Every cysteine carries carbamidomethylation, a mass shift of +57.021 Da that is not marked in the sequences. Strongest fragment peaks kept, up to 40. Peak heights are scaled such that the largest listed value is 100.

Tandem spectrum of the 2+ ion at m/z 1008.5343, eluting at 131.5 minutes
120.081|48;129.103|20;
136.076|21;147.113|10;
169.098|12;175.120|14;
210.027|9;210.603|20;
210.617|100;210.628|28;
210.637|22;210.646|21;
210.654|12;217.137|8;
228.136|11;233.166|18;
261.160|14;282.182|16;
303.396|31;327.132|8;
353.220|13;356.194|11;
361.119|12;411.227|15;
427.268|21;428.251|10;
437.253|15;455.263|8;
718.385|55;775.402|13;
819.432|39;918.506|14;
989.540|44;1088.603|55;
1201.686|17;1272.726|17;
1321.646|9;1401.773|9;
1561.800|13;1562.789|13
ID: GLGAGVCEAIVAVTPMETIK
Estimated probability: 99%
Mods: only the fixed ones; Formula: C87H150N22O28S2; Error: +5.4 ppm; From protein: Citrate transport protein (sea, Q7KSQ0); Residues: 136-155; Taxon: Drosophila melanogaster; Specificity: one end was not made by the enzyme
Identified fragments: y1-H2O at 129.103, y1 at 147.113, b3 at 228.136, b5 at 356.194, int. CEA at 361.119, a6 at 427.268, b6-H2O at 437.253, b6 at 455.263, y6 at 718.385, y7 at 819.432, y8 at 918.506, y9 at 989.540, y10 at 1088.603, y11 at 1201.686, y12 at 1272.726, y13 at 1401.773, y14 at 1561.800

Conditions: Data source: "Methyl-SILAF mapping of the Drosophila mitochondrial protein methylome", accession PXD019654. Derived from Drosophila melanogaster. Enzymatic digestion was performed using trypsin. Fragmentation method: HCD.